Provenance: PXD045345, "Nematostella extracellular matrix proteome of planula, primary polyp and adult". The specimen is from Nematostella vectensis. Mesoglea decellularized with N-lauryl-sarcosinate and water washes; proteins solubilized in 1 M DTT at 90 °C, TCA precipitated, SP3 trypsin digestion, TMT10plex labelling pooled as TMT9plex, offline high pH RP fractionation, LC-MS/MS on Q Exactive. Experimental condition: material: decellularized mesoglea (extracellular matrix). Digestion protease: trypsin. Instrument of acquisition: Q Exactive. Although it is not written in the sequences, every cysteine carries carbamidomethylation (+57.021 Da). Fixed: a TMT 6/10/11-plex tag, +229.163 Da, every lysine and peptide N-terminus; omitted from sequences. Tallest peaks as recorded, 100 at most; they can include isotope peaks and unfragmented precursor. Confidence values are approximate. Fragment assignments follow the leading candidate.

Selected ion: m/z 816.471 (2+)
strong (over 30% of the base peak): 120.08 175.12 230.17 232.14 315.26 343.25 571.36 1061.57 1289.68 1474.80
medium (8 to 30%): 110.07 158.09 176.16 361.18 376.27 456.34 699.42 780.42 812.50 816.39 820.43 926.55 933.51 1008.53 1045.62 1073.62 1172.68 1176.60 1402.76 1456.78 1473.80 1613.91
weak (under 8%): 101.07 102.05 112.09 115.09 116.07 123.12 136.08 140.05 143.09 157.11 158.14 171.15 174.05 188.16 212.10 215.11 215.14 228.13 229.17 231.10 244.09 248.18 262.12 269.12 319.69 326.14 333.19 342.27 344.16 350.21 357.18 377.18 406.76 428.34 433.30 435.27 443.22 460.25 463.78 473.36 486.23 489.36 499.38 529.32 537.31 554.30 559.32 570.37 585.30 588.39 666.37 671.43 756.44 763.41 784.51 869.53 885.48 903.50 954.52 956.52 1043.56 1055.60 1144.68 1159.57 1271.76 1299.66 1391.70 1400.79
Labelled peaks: 175.12 -> y1+, 232.14 -> y2+, 361.18 -> y3+, 460.25 -> y4+, 559.32 -> y5+, 763.41 -> y7+, 820.43 -> y8+, 933.51 -> y9+, 1061.57 -> y10+, 1176.60 -> y11+, 1289.68 -> y12+, 343.25 -> b1+, 456.34 -> b2+, 571.36 -> b3+, 699.42 -> b4+, 812.50 -> b5+, 869.53 -> b6+, 926.55 -> b7+, 1073.62 -> b8+, 1172.68 -> b9+, 1271.76 -> b10+, 1400.79 -> b11+, 157.11 -> y1-H2O+, 158.09 -> y1-NH3+, 215.11 -> y2-NH3+, 344.16 -> y3-NH3+, 443.22 -> y4-NH3+, 1043.56 -> y10-H2O+, 1159.57 -> y11-NH3+, 1055.60 -> b8-H2O+, 315.26 -> a1+, 428.34 -> a2+, 671.43 -> a4+, 784.51 -> a5+, 1045.62 -> a8+, 1144.68 -> a9+, 228.13 -> int. LGG, 244.09 -> int. DQ, 262.12 -> int. GGF, 357.18 -> int. LDQ, 101.07 -> immonium Q, 102.05 -> immonium E, 112.09 -> immonium R-NH3, 120.08 -> immonium F, 230.17 -> cleaved tag
Peptide call: ILDQLGGFVVEGR (99%)
Modifications: only the fixed ones
Elemental formula: C71[13C]4H123N18[15N]O21
Theoretical neutral mass: 1630.9245 Da
Explained intensity: 70%
Bond coverage: 12 of 12
Protein's organism: Nematostella vectensis
Stretches of unproven order: none